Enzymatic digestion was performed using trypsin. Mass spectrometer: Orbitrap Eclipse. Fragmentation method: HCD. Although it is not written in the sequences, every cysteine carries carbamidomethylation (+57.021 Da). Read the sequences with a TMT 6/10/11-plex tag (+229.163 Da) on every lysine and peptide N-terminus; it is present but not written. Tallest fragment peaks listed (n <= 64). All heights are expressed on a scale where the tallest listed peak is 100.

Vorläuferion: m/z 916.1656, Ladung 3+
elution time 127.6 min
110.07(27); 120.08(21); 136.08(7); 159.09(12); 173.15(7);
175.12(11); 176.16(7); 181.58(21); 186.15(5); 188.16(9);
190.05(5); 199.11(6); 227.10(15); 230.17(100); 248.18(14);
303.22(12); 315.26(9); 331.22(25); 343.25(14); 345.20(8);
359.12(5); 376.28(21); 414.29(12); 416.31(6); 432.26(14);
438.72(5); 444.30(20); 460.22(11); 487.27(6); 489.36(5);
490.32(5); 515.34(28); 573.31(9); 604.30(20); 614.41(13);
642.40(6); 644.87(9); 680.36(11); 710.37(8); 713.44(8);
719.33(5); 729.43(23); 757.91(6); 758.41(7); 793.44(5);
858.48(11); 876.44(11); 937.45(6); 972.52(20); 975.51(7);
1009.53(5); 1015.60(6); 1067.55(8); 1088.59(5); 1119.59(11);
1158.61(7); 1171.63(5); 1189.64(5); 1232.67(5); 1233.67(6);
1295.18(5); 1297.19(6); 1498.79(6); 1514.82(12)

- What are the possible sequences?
  1. TLAVDENFLPELPREIGSCK | high, 99%

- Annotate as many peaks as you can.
  y1 376.28, y4 680.36, y5 793.44, y9^2 644.87, y11 1514.82, y11^2 757.91, y15^2 1009.53, b1 331.22, b2 444.30, b3 515.34, b4 614.41, b5 729.43, b6 858.48, b7 972.52, b8 1119.59, b9 1232.67, y8-17 1158.61, a1 303.22, a2 416.31, internal DEN 359.12, F immonium 120.08, cleaved tag 230.17, y11^2 13C 758.41, b9 13C 1233.67
Probably co-isolated: DAAFQNVLTHVCLD (2+), giving b3 487.27, b6 876.44, b7 975.51, b8 1088.59, b9 1189.64